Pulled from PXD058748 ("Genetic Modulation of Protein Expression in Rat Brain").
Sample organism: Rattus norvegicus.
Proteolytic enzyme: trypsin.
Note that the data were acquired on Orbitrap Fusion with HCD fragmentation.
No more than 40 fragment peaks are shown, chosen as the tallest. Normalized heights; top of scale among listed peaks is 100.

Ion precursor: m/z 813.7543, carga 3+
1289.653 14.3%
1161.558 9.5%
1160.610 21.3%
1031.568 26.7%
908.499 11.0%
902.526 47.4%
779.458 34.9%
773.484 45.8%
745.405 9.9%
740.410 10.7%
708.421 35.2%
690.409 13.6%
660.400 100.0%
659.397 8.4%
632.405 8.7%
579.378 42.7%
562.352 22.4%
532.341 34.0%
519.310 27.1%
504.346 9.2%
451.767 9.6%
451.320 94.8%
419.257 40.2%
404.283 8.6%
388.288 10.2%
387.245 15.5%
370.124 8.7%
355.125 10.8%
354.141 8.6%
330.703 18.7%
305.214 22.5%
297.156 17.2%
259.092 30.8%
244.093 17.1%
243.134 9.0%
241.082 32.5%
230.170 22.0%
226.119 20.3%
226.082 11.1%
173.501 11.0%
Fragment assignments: 226.08 int NE-H2O, 241.08 int EE-H2O, 243.13 int LE, 244.09 int NE, 259.09 int EE, 305.21 intact tag, 419.26 b(1), 451.32 y(1), 504.35 a(2), 532.34 b(2), 562.35 y(2)-NH3, 579.38 y(2), 632.41 a(3), 660.40 b(3), 690.41 y(3)-H2O, 708.42 y(3), 773.48 b(4), 779.46 y(4), 902.53 b(5), 908.50 y(5), 1031.57 b(6), 1160.61 b(7), 1289.65 b(8)
Possible identities:
1) [+304.2071]-NLQLEEEEQNEAEQK[+304.2071] [near certain, 99%]
Formula: C90[13C]14H169N23[15N]4O39 | Theoretical neutral mass: 2438.2422 Da | Share of listed intensity explained: 76% | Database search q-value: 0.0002 | Source protein: Negative regulator of ubiquitin-like proteins 1 (Nub1, A0ABK0LZ87) | Taxon: Rattus norvegicus | Measured neutral mass: 2438.241 Da